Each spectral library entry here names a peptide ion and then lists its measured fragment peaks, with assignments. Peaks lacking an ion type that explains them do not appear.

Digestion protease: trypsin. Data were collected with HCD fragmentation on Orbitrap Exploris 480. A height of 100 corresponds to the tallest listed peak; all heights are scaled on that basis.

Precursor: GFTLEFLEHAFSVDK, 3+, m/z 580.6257
177.102;100 "a2"
120.080;98 "immonium F"
187.144;48 "int. TL-CO"
205.097;25 "b2"
215.139;24 "int. TL"
262.139;23 "y2"
147.112;22 "y1"
803.403;21 "y7"
666.344;20 "y6"
932.446;18 "y8"
110.071;17 "immonium H"
596.802;15 "y10 2+"
661.324;15 "y11 2+"
129.102;14 "y1-H2O"
130.086;14 "y1-NH3"
306.144;14 "b3"
595.307;13 "y5"
1045.527;13 "y9"
288.134;12 "b3-H2O"
243.133;12 "int. LE"
652.318;12 "y11-H2O 2+"
448.239;11 "y4"
1192.597;10 "y10"
249.123;10 "int. FT"
277.117;9 "int. EF"
402.204;9 "y7 2+"
344.180;8 "y3-NH3"
1321.639;7 "y11"
390.201;7 "int. LEF"
523.268;7 "y9 2+"
717.865;6 "y12 2+"
768.390;6 "y13 2+"
197.128;5 "int. TL-H2O"
914.437;4 "y8-H2O"
Posterior probability: 0.99